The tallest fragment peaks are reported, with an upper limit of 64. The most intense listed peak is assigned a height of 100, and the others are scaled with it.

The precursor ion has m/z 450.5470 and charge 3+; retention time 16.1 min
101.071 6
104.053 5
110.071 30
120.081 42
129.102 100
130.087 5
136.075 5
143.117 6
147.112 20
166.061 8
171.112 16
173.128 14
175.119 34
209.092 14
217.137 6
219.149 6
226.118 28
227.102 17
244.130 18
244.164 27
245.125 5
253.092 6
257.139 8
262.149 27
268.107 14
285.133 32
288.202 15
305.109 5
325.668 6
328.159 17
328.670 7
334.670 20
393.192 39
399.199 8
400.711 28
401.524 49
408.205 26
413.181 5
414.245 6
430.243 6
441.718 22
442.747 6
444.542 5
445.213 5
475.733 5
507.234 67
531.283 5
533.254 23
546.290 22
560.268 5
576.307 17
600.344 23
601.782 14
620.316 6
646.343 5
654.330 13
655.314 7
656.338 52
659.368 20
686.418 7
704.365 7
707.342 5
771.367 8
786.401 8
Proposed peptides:
1) FHDKDSLNMSR (0.99)
PTMs: none
Chemical formula: C56H88N18O19S
Calculated monoisotopic mass: 1348.6194 Da
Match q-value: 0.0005
Annotation: 104.053 (immonium M), 110.071 (immonium H), 120.081 (immonium F), 175.119 (y1), 245.125 (y2-NH3), 257.139 (a2), 262.149 (y2), 285.133 (b2), 393.192 (y3), 401.524 (y10+++), 444.542 (parent-H2O+++), 475.733 (y8++), 507.234 (y4), 533.254 (y9++), 601.782 (y10++), 620.316 (y5), 707.342 (y6)

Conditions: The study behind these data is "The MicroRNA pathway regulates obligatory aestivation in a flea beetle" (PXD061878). Organism(s): Psylliodes chrysocephalus. Recorded for this sample: material: whole body, adult females (pool of 4). Proteins were cut into peptides with trypsin. Instrument = Q Exactive; fragmentation = HCD.